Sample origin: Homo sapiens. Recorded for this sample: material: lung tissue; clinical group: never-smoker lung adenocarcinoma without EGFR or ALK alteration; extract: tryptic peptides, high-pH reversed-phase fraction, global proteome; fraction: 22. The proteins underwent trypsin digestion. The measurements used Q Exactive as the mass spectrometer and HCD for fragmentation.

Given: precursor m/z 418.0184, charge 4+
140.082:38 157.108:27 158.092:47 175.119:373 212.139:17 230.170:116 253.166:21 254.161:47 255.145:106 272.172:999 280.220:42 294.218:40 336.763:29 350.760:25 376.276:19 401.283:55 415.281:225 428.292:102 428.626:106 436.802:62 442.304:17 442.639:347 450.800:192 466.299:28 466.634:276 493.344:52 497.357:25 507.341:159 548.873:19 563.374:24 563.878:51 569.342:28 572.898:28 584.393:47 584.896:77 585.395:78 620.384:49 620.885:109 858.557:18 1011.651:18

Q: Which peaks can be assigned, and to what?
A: 175.119 is y1 +R, 272.172 is y2 +P, 294.218 is b1^2 +[TMT6plex]-K[TMT6plex], 350.760 is b2^2 +L, 415.281 is b3^2 +E, 450.800 is b4^2 +A, 507.341 is b5^2 +L, 563.878 is b6^2 +I, 428.292 is b7^3 +R, 466.634 is b8^3 +D, 157.108 is y1-18, 158.092 is y1-17, 254.161 is y2-18, 255.145 is y2-17, 230.170 is cleaved tag, 428.626 is b7^3 isotope

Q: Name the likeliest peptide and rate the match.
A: {"[TMT6plex]-K[TMT6plex]LEALIRDPR": "99%"}

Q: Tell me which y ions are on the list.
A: y1 and y2.